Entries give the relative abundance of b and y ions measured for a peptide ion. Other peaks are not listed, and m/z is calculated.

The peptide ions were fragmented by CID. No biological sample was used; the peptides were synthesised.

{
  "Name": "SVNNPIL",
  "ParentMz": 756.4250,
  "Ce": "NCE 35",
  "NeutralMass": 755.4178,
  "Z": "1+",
  "mzs": [245.19, 301.15, 342.24, 415.19, 456.28, 512.25, 570.32, 625.33, 669.39],
  "intensities": [20, 30, 420, 450, 170, 180, 380, 999, 20],
  "ion": ["y(2)", "b(3)", "y(3)", "b(4)", "y(4)", "b(5)", "y(5)", "b(6)", "y(6)"]
}

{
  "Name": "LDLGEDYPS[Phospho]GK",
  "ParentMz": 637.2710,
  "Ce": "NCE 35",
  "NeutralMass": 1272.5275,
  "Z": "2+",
  "mzs": [204.13, 229.12, 342.20, 371.13, 373.64, 399.22, 438.16, 468.19, 523.22, 528.27, 580.73, 631.25, 643.29, 746.28, 806.36, 875.32, 903.41, 932.34, 1045.42, 1070.41, 1127.43, 1160.45],
  "intensities": [40, 270, 190, 290, 50, 100, 30, 619, 999, 310, 420, 70, 60, 420, 699, 140, 90, 689, 250, 50, 40, 50],
  "ion": ["y(2)", "b(2)", "b(3)", "y(3)", "y(6)++", "b(4)", "y(7)++", "y(4)", "y(9)++", "b(5)", "y(10)++", "y(5)", "b(6)", "y(6)", "b(7)", "y(7)", "b(8)", "y(8)", "y(9)", "b(9)", "b(10)", "y(10)"]
}

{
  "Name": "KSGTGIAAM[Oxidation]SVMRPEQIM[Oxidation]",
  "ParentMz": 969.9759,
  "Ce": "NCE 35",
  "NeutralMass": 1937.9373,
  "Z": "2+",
  "mzs": [544.31, 633.29, 686.38, 766.88, 789.39, 830.91, 833.42, 887.45, 905.93, 920.43, 1019.50, 1106.53, 1150.56, 1253.57, 1306.66, 1324.61, 1395.64, 1532.76],
  "intensities": [62, 250, 62, 62, 250, 125, 62, 749, 999, 250, 125, 187, 125, 125, 250, 125, 187, 62],
  "ion": ["b(6)", "y(5)", "b(8)", "b(15)++", "y(6)", "b(16)++", "b(9)", "b(17)++", "y(17)++", "y(7)", "y(8)", "y(9)", "b(12)", "y(10)", "b(13)", "y(11)", "y(12)", "b(15)"]
}

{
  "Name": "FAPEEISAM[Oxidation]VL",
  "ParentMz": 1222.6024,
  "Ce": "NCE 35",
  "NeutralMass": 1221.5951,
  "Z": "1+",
  "mzs": [536.27, 574.25, 649.36, 687.33, 774.37, 778.40, 845.40, 992.44, 1004.50, 1091.51],
  "intensities": [30, 20, 40, 180, 110, 30, 210, 470, 669, 999],
  "ion": ["y(5)", "b(5)", "y(6)", "b(6)", "b(7)", "y(7)", "b(8)", "b(9)", "y(9)", "b(10)"]
}

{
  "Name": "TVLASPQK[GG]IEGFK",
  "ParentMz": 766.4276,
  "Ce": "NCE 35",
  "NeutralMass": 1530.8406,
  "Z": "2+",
  "mzs": [294.18, 314.21, 351.20, 385.24, 472.28, 480.25, 482.27, 526.81, 530.79, 574.31, 593.33, 609.83, 619.84, 666.37, 693.37, 697.39, 715.90, 835.47, 939.53, 963.53, 1052.61, 1060.58, 1147.61, 1181.65, 1218.65, 1238.67, 1331.73, 1385.74],
  "intensities": [20, 150, 140, 110, 90, 130, 10, 20, 330, 539, 110, 260, 10, 989, 40, 40, 50, 80, 60, 40, 90, 999, 859, 70, 300, 20, 120, 70],
  "ion": ["y(2)", "b(3)", "y(3)", "b(4)", "b(5)", "y(4)", "y(7)++", "b(9)++", "y(8)++", "y(9)++", "y(5)", "y(10)++", "b(11)++", "y(11)++", "b(12)++", "b(7)", "y(12)++", "y(6)", "b(8)", "y(7)", "b(9)", "y(8)", "y(9)", "b(10)", "y(10)", "b(11)", "y(11)", "b(12)"]
}